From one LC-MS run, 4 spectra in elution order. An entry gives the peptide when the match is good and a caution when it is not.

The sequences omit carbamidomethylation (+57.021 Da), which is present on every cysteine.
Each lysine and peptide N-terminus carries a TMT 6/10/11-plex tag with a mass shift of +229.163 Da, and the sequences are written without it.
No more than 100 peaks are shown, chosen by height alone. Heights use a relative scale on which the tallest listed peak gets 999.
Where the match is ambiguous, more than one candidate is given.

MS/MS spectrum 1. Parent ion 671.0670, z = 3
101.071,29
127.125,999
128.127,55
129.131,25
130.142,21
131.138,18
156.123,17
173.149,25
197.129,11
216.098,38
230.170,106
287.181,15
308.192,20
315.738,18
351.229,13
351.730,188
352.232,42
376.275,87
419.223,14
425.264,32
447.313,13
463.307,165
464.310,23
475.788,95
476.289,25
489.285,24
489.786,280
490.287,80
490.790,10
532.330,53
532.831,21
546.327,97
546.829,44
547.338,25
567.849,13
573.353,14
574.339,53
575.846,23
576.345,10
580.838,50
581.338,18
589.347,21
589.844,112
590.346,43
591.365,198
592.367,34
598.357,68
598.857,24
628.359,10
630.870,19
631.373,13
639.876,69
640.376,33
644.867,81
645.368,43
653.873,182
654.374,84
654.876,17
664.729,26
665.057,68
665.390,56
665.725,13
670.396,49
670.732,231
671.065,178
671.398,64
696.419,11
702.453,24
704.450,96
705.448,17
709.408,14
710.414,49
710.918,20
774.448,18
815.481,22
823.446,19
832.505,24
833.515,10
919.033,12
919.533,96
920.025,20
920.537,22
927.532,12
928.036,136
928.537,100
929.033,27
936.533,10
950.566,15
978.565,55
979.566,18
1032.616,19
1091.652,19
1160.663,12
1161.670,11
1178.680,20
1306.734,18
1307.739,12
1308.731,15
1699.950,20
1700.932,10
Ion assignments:
- reporter, 127.125
- b4^2+, 489.786
- parent^3+, 670.732
- y3, 591.365
- b2^2+, 351.730
- b7^2+, 653.873
- parent^3+ 13C, 671.065
- y2, 463.307
- b6^2+, 589.844
- tag ion, 230.170
- b5^2+, 546.327
- y4, 704.450
- y6, 919.533
- y1, 376.275
- b7^2+ 13C, 654.374
- b7-18^2+, 644.867
- b4^2+ 13C, 490.287
- parent-17^3+, 665.057
- parent^3+ 13C2, 671.398
- parent-17^3+ 13C, 665.390
- reporter, 128.127
- b4, 978.565
- y3-17, 574.339
- b6-18^2+, 580.838
- b8^2+, 710.414
- b5^2+ 13C, 546.829
- b7-18^2+ 13C, 645.368
- b6^2+ 13C, 590.346
- b2^2+ 13C, 352.232
- int. SQ, 216.098
- y3 13C, 592.367
- b3^2+, 425.264
- Q immonium, 101.071
- parent-18^3+, 664.729
- reporter, 129.131
- y5, 832.505
- b2, 702.453
- y2 13C, 464.310
- y6 13C, 920.537
- y5-17, 815.481
- reporter, 130.142
- b8^2+ 13C, 710.918
- b6, 1178.680
- b5, 1091.652
- y7, 1032.616
- reporter, 131.138
- b6-18^2+ 13C, 581.338
- b9^2+, 774.448
- b7, 1306.734
- b4 13C, 979.566
- b7^2+ 13C2, 654.876
- y4 13C, 705.448
- a4, 950.566
- y9, 1308.731
- y3-18^2+, 287.181
- y3-18, 573.353
- parent-17^3+ 13C2, 665.725
- b7 13C, 1307.739
- b6-18, 1160.663
- b6-18 13C, 1161.670
- y5 13C, 833.515
- b4^2+ 13C2, 490.790
Peptide candidates:
1) KDFEISQIQSK as its M+1 isotope: 0.99
PTMs: only the fixed ones; Bond coverage: 9 of 10; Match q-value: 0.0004

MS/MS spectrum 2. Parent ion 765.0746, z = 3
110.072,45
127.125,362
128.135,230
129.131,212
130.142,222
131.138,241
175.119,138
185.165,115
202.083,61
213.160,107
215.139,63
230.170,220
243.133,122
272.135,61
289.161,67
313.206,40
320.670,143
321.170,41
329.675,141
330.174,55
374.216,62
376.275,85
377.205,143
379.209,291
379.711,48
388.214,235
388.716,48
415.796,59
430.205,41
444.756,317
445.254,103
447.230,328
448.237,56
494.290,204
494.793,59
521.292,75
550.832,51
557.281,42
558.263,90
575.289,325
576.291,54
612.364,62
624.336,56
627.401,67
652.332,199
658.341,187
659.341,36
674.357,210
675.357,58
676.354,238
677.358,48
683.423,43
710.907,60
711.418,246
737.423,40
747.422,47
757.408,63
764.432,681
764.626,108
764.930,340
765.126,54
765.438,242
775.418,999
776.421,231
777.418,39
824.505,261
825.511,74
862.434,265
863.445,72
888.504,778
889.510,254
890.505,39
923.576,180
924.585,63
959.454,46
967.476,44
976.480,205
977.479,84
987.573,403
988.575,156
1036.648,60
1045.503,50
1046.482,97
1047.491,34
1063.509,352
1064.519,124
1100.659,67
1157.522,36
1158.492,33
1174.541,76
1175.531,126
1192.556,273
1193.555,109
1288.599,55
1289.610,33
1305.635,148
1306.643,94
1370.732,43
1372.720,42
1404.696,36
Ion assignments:
- b5, 775.418
- b6, 888.504
- b7, 987.573
- reporter, 127.125
- y10, 1063.509
- y4, 447.230
- y5, 575.289
- y11, 1192.556
- y8, 862.434
- b6-64, 824.505
- b6 13C, 889.510
- b5-64, 711.418
- reporter, 131.138
- b4, 676.354
- b5 13C, 776.421
- reporter, 128.135
- reporter, 130.142
- tag ion, 230.170
- reporter, 129.131
- y6, 674.357
- y9, 976.480
- b4-18, 658.341
- b7-64, 923.576
- b7 13C, 988.575
- y12, 1305.635
- b1, 377.205
- y1, 175.119
- y11-17, 1175.531
- y10 13C, 1064.519
- int. LE, 243.133
- int. VL-28, 185.165
- y11 13C, 1193.555
- int. VL, 213.160
- y10-17, 1046.482
- y12 13C, 1306.643
- y5-17, 558.263
- y9 13C, 977.479
- y11-18, 1174.541
- b6-64 13C, 825.511
- b8, 1100.659
- y2, 289.161
- b5-18, 757.408
- b7-64 13C, 924.585
- int. LE-28, 215.139
- y2-17, 272.135
- int. SN, 202.083
- y6 13C, 675.357
- y4 13C, 448.237
- y12-17, 1288.599
- y5 13C, 576.291
- y10-18, 1045.503
- b4 13C, 677.358
- a5, 747.422
- y9-17, 959.454
- y5-18, 557.281
- y4-17, 430.205
- b5 13C2, 777.418
- b4-18 13C, 659.341
- y13, 1404.696
- y10-17 13C, 1047.491
- y12-17 13C, 1289.610
Peptide candidates:
1) M[Oxidation]PTTVLVLESNSTVQGTNR as its M+1 isotope: 0.60
2) M[Oxidation]PTTVLVLESNTSVQGTNR as its M+1 isotope: 0.40

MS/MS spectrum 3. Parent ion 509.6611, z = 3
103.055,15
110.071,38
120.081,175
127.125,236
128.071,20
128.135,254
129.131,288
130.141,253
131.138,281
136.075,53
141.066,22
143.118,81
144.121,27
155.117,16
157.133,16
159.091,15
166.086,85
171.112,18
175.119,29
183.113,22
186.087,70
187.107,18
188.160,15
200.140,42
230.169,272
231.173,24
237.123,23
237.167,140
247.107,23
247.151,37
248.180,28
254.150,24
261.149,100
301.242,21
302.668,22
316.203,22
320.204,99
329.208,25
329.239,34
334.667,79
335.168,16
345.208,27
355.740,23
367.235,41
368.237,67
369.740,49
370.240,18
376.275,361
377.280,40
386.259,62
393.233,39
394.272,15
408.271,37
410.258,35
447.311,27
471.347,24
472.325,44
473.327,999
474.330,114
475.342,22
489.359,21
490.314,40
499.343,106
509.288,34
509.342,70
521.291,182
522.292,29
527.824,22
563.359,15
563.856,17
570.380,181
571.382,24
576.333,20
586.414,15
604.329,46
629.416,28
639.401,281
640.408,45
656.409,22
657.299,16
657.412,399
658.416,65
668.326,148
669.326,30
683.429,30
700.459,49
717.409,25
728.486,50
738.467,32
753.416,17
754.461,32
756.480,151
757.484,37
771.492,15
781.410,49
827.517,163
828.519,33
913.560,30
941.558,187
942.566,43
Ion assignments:
- y2, 473.327
- b5, 657.412
- y1, 376.275
- reporter, 129.131
- b5-18, 639.401
- reporter, 131.138
- tag ion, 230.169
- reporter, 128.135
- reporter, 130.141
- reporter, 127.125
- b8, 941.558
- b4, 570.380
- b7, 827.517
- b6, 756.480
- y2^2+, 237.167
- y2 13C, 474.330
- b3, 499.343
- int. GL-28, 143.118
- int. AN, 186.087
- b5 13C, 658.416
- b2, 386.259
- a6, 728.486
- y4, 700.459
- b5-18 13C, 640.408
- b8 13C, 942.566
- y1 13C, 377.280
- b6 13C, 757.484
- b1, 329.239
- b7 13C, 828.519
- y5-17, 754.461
- b6-18, 738.467
- y4-17, 683.429
- a8, 913.560
- a5, 629.416
- a3, 471.347
- b4 13C, 571.382
- tag ion 13C, 231.173
- a1, 301.242
- int. GL, 171.112
- int. SV, 187.107
- y5, 771.492
- y3, 586.414
Peptide candidates:
1) VGLASVANLPK: 0.99
PTMs: only the fixed ones; Bond coverage: 10 of 10; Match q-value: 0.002

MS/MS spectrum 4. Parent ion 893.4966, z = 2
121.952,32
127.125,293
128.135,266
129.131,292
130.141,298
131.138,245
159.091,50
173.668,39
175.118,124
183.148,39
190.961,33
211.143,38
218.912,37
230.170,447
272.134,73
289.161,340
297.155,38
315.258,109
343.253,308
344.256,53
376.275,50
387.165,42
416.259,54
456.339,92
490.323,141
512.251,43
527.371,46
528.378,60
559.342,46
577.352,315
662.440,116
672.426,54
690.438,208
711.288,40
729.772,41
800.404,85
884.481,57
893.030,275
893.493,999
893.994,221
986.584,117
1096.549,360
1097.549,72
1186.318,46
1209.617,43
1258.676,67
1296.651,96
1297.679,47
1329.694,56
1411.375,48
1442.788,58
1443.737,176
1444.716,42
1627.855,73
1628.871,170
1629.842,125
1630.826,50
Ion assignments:
- parent^2+, 893.493
- tag ion, 230.170
- y9, 1096.549
- y2, 289.161
- b3, 577.352
- b1, 343.253
- reporter, 130.141
- reporter, 127.125
- reporter, 129.131
- reporter, 128.135
- reporter, 131.138
- parent^2+ 13C, 893.994
- b4, 690.438
- y12, 1443.737
- b2, 490.323
- y1, 175.118
- b7, 986.584
- a4, 662.440
- a1, 315.258
- y6, 800.404
- y2-17, 272.134
- y9 13C, 1097.549
- parent-18^2+, 884.481
- b4-18, 672.426
- b1 13C, 344.256
- W immonium, 159.091
- b3-18, 559.342
- int. PLWN[Deamidated], 512.251
- y3-17, 387.165
- int. LP-28, 183.148
- int. LP, 211.143
- int. PAQ, 297.155
Peptide candidates:
1) LFSLPAQPLWN[Deamidated]NR: 0.99
PTMs: deamidation on N11; Bond coverage: 7 of 12; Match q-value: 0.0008

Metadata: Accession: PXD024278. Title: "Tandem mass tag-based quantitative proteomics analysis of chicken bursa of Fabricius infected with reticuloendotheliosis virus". organism=Gallus gallus. Sample details: strain: specific-pathogen-free chicken; material: bursa of Fabricius; fraction: 5. Protease: trypsin. Mass spectrometer Q Exactive Plus, fragmentation HCD.